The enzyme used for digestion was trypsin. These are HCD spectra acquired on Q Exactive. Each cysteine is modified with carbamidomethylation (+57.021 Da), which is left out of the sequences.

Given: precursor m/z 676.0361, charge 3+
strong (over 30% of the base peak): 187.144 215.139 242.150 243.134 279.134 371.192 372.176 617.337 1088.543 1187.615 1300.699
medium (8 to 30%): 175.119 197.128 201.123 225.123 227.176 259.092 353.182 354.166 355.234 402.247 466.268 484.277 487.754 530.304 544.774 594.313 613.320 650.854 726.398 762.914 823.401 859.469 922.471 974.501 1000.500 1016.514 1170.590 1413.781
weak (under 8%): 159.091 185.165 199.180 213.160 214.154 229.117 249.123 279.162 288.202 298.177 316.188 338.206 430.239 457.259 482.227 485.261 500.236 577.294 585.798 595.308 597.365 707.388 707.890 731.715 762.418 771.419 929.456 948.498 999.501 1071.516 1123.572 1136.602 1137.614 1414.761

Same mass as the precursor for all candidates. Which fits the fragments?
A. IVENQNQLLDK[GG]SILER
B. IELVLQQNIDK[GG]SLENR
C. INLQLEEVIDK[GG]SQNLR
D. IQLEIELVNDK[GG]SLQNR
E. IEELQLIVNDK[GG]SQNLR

(E)
Ion matches (b and y): 2 for A, 2 for B, 9 for C, 18 for D and 23 for E.

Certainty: 0.99
Fragment assignments: 175.119 is y1; 185.165 is int. IV-CO; 199.180 is int. LI-CO; 213.160 is int. IV; 214.154 is int. LQ-CO; 215.139 is a2; 225.123 is b2-H2O; 227.176 is int. LI; 242.150 is int. LQ; 243.134 is b2; 259.092 is int. EE; 288.202 is y2; 353.182 is int. ELQ-H2O; 354.166 is b3-H2O; 355.234 is int. LQL; 371.192 is int. ELQ; 372.176 is b3; 402.247 is y3; 430.239 is y6^2; 484.277 is int. ELQL; 485.261 is b4; 487.754 is y7^2; 500.236 is int. EELQ; 530.304 is y4; 544.774 is y8^2; 585.798 is y9-NH3^2; 594.313 is y9^2; 595.308 is b5-H2O; 613.320 is b5; 617.337 is y5; 650.854 is y10^2; 707.388 is y11^2; 707.890 is y11^2+i; 726.398 is b6; 762.418 is y12-H2O^2; 762.914 is y12-NH3^2; 771.419 is y12^2; 859.469 is y6; 948.498 is y15-NH3^2; 974.501 is y7; 1071.516 is y8-NH3; 1088.543 is y8; 1170.590 is y9-NH3; 1187.615 is y9; 1300.699 is y10; 1413.781 is y11